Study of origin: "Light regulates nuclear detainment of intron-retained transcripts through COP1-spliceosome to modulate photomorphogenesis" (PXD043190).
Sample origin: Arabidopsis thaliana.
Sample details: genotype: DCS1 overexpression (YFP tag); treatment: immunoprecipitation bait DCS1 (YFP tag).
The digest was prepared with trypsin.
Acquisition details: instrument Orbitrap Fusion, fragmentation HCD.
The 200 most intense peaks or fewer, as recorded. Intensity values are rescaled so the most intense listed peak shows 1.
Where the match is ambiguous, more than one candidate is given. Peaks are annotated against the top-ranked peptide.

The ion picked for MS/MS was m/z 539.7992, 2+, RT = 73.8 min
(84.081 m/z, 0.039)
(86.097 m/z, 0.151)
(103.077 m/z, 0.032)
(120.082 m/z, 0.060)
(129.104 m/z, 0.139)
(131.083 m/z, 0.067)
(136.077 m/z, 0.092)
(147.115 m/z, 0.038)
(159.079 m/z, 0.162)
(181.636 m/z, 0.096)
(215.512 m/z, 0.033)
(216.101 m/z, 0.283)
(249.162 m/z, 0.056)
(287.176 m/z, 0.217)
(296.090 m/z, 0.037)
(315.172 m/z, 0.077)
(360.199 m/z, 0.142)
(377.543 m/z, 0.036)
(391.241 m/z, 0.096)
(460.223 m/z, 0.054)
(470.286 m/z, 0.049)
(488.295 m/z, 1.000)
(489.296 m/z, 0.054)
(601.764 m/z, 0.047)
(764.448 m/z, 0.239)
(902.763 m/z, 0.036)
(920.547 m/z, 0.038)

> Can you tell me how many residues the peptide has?
The peptide has 10 residues.

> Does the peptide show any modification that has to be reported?
None to report.

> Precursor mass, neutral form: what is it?
1077.584 Da = 2 × (m/z − 1.00728).

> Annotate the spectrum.
y1 at 147.115; y3 at 391.241; y4 at 488.295; y6 at 764.448; y8 at 920.547; b2 at 159.079; b3 at 216.101; b4 at 315.172; y1-H2O at 129.104; y4-H2O at 470.286; b5-H2O at 460.223; a2 at 131.083; a4 at 287.176; imm(K-NH3) at 84.081; imm(L/I) at 86.097; imm(F) at 120.082; imm(Y) at 136.077; y4 isotope at 489.296

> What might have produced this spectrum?
1) TGGVYIPPFK - 99%

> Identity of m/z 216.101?
At m/z 216.101: b3, corresponding to the first 3 residues (TGG), charge 1+.

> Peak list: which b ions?
b2, b3 and b4.

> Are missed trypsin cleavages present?
No missed sites.